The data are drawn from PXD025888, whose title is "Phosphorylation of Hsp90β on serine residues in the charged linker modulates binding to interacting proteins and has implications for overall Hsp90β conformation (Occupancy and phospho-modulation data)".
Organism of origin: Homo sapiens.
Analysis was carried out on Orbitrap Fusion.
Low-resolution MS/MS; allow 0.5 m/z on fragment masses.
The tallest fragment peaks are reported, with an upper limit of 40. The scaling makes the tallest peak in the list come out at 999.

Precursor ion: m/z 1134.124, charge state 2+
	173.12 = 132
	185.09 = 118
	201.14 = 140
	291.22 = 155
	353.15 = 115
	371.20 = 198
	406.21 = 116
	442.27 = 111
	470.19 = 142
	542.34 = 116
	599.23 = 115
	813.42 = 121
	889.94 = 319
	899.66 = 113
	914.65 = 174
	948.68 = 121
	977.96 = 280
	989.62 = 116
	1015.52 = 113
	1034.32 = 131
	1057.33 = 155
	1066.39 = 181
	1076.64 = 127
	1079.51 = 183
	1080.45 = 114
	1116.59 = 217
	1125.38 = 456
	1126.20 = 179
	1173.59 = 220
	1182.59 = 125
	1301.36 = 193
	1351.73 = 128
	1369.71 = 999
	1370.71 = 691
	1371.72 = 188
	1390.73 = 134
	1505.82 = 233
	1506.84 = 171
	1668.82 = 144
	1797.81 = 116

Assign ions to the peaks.
y(2) 291.22, y(3) 406.21, y(4) 542.34, y(8) 914.65, y(9) 1015.52, y(11) 1173.59, y(13) 1369.71, y(14) 1505.82, y(15) 1668.82, y(16) 1797.81, y(16)^2 899.66, y(18)^2 977.96, y(19)^2 1034.32, b(2) 201.14, b(4) 371.20, b(5) 470.19, b(6) 599.23, b(20)^2 1057.33, y(13)-H2O 1351.73, b(4)-H2O 353.15, b(10)-H2O 1076.64, a(2) 173.12, a(5) 442.27, precursor-H2O^2 1125.38, y(13) isotope 1370.71, y(14) isotope 1506.84

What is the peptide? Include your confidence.
SLIGVEYK[Label:13C(6)15N(2)]PVSATGAEDK[Label:13C(6)15N(2)]DK[Label:13C(6)15N(2)]K[Label:13C(6)15N(2)], very strong, 99%

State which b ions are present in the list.
b2, b4, b5, b6 and b20.

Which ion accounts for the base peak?
The ion y(13) gives the peak at m/z 1369.71; it corresponds to the last 13 residues (PVSATGAEDKDKK), charge 1+.

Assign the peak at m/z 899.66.
The signal at m/z 899.66 is annotated y(16)^2: the last 16 residues (EYKPVSATGAEDKDKK), charge 2+.

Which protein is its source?
Bifunctional glutamate/proline--tRNA ligase (EPRS1, P07814), residues 944 to 964.